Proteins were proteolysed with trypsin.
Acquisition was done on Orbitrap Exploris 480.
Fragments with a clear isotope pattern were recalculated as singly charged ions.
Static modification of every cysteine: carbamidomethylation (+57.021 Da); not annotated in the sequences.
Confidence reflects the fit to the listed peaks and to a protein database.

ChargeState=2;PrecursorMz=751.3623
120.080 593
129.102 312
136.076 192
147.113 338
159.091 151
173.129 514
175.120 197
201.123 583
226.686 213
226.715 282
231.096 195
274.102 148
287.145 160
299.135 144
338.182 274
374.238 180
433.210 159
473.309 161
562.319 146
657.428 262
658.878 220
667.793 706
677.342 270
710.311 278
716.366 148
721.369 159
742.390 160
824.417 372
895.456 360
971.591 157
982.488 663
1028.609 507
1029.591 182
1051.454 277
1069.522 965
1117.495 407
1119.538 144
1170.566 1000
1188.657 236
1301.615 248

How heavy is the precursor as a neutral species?
Multiplying (m/z − 1.00728) by 2 gives a neutral mass of 1500.710 Da.

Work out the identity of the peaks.
147.113: y1
374.238: y3
562.319: y5
677.342: y6
824.417: y7
895.456: y8
982.488: y9
1069.522: y10
1170.566: y11
1301.615: y12
201.123: b2
433.210: b4
129.102: y1-H2O
173.129: a2
120.080: immonium F

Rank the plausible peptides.
SLMTSSAFDTSQVK (99%)

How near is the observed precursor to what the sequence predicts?
The theoretical m/z is 751.3638, which gives an error of -2.0 ppm.

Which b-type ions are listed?
b2 and b4.